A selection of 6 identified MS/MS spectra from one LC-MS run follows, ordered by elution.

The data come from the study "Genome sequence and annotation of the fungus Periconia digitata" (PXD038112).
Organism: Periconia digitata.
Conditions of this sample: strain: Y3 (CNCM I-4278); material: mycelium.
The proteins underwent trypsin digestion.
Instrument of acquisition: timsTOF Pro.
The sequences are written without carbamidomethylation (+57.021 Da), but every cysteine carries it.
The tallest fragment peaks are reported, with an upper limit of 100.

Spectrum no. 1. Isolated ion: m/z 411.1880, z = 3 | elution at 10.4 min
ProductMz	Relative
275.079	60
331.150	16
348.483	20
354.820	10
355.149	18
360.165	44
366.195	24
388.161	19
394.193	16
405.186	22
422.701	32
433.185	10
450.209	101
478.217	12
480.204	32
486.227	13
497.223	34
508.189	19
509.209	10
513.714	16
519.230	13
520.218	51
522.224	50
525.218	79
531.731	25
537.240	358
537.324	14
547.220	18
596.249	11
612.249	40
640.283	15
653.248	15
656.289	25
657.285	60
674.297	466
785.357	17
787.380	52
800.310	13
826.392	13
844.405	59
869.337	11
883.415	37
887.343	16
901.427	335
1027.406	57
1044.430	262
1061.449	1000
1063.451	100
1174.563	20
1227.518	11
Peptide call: GLCGGIHSGMSR
Posterior probability: 99%
Precursor mass error: -14.3 ppm
Marked peaks:
m/z 450.21: y4
m/z 537.24: y5
m/z 674.30: y6
m/z 787.38: y7
m/z 394.19: y7²⁺
m/z 844.41: y8
m/z 422.70: y8²⁺
m/z 901.43: y9
m/z 1061.45: y10
m/z 388.16: b4
m/z 433.19: y4-NH3
m/z 519.23: y5-H2O
m/z 520.22: y5-NH3
m/z 656.29: y6-H2O
m/z 826.39: y8-H2O
m/z 883.42: y9-H2O
m/z 1044.43: y10-NH3
m/z 522.22: y10-H2O²⁺
m/z 360.17: a4
m/z 405.19: precursor-H2O³⁺
m/z 275.08: internal CGG

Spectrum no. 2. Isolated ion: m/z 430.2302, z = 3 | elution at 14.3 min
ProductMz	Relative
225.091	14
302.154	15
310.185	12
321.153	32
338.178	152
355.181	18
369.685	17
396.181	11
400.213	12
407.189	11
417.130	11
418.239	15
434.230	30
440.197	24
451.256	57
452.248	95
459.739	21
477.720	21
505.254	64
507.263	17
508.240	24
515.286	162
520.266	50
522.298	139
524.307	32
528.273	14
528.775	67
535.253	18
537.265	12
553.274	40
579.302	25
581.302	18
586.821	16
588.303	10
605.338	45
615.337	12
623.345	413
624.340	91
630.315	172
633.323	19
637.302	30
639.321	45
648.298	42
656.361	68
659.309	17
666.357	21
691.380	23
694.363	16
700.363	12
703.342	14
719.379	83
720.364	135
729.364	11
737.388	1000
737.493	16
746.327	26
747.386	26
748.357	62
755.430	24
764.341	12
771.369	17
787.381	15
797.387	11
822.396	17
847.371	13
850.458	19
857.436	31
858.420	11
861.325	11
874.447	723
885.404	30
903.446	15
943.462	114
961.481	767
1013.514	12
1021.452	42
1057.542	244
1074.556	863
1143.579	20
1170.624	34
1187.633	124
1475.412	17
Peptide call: TILSHNTAIYR
Posterior probability: 99%
Precursor mass error: -19.2 ppm
Marked peaks:
m/z 338.18: y2
m/z 451.26: y3
m/z 522.30: y4
m/z 623.35: y5
m/z 737.39: y6
m/z 874.45: y7
m/z 961.48: y8
m/z 1074.56: y9
m/z 1187.63: y10
m/z 666.36: b6
m/z 321.15: y2-NH3
m/z 434.23: y3-NH3
m/z 605.34: y5-H2O
m/z 719.38: y6-H2O
m/z 720.36: y6-NH3
m/z 943.46: y8-H2O
m/z 1057.54: y9-NH3
m/z 528.78: y9-H2O²⁺
m/z 1170.62: y10-NH3
m/z 400.21: internal NTAI

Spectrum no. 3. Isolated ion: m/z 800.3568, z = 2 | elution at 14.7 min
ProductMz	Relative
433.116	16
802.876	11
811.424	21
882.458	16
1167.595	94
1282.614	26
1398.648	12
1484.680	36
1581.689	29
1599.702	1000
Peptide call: DSDDPSTAHLEEGVK
Posterior probability: 90%
Precursor mass error: -4.3 ppm
Marked peaks:
m/z 811.42: y7
m/z 882.46: y8
m/z 1167.60: y11
m/z 1282.61: y12
m/z 1484.68: y14
m/z 433.12: b4
m/z 1599.70: precursor

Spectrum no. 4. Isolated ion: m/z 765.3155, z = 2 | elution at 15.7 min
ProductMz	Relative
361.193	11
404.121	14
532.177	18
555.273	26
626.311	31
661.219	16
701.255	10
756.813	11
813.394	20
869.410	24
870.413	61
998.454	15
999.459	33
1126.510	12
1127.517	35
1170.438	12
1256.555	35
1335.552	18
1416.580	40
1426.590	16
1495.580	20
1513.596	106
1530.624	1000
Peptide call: NCEQEGWAGHWR
Posterior probability: 90%
Precursor mass error: -6.6 ppm
Marked peaks:
m/z 361.19: y2
m/z 555.27: y4
m/z 626.31: y5
m/z 869.41: y7
m/z 998.45: y8
m/z 1126.51: y9
m/z 404.12: b3
m/z 532.18: b4
m/z 661.22: b5

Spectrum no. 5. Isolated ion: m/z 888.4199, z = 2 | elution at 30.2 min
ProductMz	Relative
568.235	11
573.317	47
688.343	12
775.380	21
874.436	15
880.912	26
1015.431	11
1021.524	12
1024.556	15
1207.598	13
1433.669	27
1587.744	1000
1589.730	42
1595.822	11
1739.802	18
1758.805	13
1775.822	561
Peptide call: TSPGPEADFVSDPLSEK
Posterior probability: 99%
Precursor mass error: -0.5 ppm
Marked peaks:
m/z 573.32: y5
m/z 688.34: y6
m/z 775.38: y7
m/z 874.44: y8
m/z 1021.52: y9
m/z 1207.60: y11
m/z 1433.67: y13
m/z 1587.74: y15
m/z 1775.82: precursor

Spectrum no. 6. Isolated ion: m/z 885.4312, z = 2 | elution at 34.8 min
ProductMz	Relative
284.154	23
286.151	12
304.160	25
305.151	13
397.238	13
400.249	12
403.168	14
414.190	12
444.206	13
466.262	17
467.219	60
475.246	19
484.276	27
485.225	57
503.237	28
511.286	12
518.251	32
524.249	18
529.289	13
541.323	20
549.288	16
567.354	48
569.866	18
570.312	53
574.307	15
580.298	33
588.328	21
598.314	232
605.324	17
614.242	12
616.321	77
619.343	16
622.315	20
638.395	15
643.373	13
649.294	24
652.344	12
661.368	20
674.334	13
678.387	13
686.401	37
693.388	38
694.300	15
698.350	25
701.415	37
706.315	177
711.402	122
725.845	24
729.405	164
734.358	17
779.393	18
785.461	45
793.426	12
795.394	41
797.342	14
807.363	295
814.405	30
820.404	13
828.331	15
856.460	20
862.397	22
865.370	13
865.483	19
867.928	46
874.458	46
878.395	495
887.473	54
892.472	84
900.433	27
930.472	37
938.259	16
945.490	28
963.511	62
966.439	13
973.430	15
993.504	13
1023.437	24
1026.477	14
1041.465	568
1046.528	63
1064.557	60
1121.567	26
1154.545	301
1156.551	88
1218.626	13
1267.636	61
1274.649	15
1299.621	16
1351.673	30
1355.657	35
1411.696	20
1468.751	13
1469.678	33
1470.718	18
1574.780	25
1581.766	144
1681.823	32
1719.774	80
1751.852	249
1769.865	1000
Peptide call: STLGGSILYATGMVDER
Posterior probability: 99%
Precursor mass error: -10.6 ppm
Marked peaks:
m/z 304.16: y2
m/z 518.25: y4
m/z 649.29: y5
m/z 706.32: y6
m/z 807.36: y7
m/z 878.40: y8
m/z 1041.47: y9
m/z 1154.55: y10
m/z 1267.64: y11
m/z 1411.70: y13
m/z 1581.77: y15
m/z 503.24: b6
m/z 616.32: b7
m/z 729.41: b8
m/z 892.47: b9
m/z 963.51: b10
m/z 1064.56: b11
m/z 1121.57: b12
m/z 1351.67: b14
m/z 286.15: y2-H2O
m/z 1023.44: y9-H2O
m/z 725.85: y14-H2O²⁺
m/z 284.15: b3-H2O
m/z 485.23: b6-H2O
m/z 598.31: b7-H2O
m/z 711.40: b8-H2O
m/z 874.46: b9-H2O
m/z 945.49: b10-H2O
m/z 1046.53: b11-H2O
m/z 475.25: a6
m/z 588.33: a7
m/z 701.42: a8
m/z 1769.87: precursor